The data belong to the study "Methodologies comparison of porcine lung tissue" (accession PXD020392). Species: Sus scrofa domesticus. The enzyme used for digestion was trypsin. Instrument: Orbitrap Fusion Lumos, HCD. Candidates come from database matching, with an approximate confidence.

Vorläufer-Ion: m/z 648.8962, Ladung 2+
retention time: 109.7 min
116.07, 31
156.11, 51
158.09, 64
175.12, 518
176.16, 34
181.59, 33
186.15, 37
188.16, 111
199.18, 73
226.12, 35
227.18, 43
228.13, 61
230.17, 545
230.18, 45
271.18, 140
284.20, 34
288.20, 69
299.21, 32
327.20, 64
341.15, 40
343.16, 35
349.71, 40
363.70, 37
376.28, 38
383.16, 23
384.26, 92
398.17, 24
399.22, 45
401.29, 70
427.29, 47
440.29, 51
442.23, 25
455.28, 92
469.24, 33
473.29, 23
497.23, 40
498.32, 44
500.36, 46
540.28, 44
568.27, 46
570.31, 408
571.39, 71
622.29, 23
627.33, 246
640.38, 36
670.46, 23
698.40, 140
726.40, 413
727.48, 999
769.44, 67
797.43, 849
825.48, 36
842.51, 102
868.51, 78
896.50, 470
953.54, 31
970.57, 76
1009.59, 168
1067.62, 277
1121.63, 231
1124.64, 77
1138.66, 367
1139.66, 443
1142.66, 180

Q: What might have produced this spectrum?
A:
#1 [TMT6plex]-PQDGVAVLIR [probable, 90%]

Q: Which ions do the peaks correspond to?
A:
ion	m/z
y1-NH3	158.09
y1	175.12
internal LI-CO	199.18
internal LI	227.18
internal GVA	228.13
intact tag	230.17
y2-NH3	271.18
internal AVL	284.20
y2	288.20
internal GVAV	327.20
internal DGVA	343.16
y3-NH3	384.26
y3	401.29
a2	427.29
b2	455.28
y4	500.36
b3	570.31
y5	571.39
b4	627.33
prec-NH3^2	640.38
y6	670.46
a5	698.40
b5	726.40
y7	727.48
a6	769.44
b6	797.43
y8-NH3	825.48
y8	842.51
a7	868.51
b7	896.50
y9-NH3	953.54
y9	970.57
b8	1009.59

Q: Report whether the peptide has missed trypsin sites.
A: None were missed.

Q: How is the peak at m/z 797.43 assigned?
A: m/z 797.43 is labelled b6, which refers to the first 6 residues (PQDGVA), charge 1+.